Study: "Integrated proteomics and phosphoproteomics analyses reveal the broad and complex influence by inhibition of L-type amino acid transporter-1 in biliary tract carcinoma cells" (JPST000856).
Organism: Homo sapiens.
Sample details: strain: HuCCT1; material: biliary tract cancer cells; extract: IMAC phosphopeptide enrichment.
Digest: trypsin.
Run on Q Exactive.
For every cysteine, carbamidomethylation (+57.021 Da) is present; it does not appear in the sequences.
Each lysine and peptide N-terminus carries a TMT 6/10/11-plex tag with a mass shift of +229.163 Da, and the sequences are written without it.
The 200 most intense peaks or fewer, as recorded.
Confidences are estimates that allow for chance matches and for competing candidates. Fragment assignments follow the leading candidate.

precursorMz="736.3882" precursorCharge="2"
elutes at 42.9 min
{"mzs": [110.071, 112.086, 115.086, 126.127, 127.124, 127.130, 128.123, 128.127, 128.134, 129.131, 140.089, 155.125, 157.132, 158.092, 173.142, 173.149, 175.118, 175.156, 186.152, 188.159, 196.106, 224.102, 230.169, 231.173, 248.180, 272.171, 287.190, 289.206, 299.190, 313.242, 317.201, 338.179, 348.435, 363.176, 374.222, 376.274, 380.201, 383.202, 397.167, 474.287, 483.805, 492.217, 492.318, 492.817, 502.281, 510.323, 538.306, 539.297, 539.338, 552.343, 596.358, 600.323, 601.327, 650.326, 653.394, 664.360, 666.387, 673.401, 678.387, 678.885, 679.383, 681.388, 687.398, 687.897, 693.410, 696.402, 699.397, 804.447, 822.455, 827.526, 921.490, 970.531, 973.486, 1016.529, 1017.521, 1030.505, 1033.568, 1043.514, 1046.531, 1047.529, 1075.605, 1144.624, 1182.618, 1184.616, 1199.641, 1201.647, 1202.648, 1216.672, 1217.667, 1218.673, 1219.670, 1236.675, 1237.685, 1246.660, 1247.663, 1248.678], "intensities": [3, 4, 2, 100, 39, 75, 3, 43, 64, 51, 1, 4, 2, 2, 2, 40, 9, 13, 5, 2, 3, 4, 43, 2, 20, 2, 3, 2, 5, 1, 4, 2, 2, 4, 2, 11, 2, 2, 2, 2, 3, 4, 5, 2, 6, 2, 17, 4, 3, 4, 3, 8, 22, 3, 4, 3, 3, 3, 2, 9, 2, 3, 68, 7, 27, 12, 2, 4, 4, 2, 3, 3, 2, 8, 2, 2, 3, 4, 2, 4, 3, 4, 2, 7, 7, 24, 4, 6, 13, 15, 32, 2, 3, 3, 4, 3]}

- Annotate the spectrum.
  - 112.086: R-17 immonium
- 126.127: reporter
- 127.124: reporter
- 127.130: reporter
- 128.123: reporter
- 128.127: reporter
- 128.134: reporter
- 129.131: reporter
- 230.169: cleaved tag
- 231.173: cleaved tag+i
- 376.274: y1
- 383.202: int PRE
- 397.167: b1
- 538.306: y7(2+)
- 539.338: y2
- 552.343: b3-98
- 596.358: y3
- 650.326: b3
- 681.388: b4-98
- 687.398: precursor-98(2+)
- 687.897: precursor-98(2+)+i
- 693.410: y4
- 804.447: y5-18
- 822.455: y5
- 1075.605: y7

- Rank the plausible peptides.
  * S[Phospho]PREPGYK 99%